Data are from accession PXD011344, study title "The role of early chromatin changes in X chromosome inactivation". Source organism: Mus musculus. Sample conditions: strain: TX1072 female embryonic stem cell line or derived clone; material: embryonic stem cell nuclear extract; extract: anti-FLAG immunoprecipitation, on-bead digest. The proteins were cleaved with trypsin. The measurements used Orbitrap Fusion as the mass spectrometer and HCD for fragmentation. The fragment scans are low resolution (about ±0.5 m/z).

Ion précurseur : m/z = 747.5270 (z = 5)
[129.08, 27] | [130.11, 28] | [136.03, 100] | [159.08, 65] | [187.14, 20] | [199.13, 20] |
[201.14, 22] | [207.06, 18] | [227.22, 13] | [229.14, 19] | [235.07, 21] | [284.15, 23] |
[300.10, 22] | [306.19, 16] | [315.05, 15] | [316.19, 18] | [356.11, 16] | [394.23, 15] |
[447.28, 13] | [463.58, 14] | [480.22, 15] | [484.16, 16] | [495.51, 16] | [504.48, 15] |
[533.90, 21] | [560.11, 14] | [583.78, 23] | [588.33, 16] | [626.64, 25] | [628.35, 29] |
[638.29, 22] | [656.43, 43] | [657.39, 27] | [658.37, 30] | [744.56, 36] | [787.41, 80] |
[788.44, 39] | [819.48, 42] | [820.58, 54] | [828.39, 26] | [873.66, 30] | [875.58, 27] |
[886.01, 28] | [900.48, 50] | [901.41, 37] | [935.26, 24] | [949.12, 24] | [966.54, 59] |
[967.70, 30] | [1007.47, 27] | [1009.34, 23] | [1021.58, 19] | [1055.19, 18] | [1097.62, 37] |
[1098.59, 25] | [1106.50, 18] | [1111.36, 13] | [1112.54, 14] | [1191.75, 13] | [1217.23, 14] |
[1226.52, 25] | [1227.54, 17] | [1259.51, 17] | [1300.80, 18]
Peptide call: SVHGFQMLYADCYMNREEFWEMFDGSLYHK
Chance of being right: 99%
Molecular formula: C169H233N41O48S4 | Calculated monoisotopic mass: 3732.5935 Da | Intensity explained: 48% | Bond coverage: 12 of 29 | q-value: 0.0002 | Protein match: Delta(24)-sterol reductase (Dhcr24, Q8VCH6) | Protein positions: 463-492 | Protein's organism: Mus musculus | Neutral mass: 3732.599 Da
Annotation:
ion	m/z
y(2)	284.15
y(3)	447.28
y(7)	819.48
y(8)	966.54
y(9)	1097.62
y(10)	1226.52
y(18)^2+	1191.75
y(20)^2+	1300.80
b(2)	187.14
b(6)	656.43
b(7)	787.41
b(7)^2+	394.23
b(8)	900.48
y(1)-17	130.11
b(3)-18	306.19
b(6)-18	638.29
a(6)	628.35
Y immonium	136.03
W immonium	159.08
b(7) isotope	788.44
y(8) isotope	967.70
y(9) isotope	1098.59
y(10) isotope	1227.54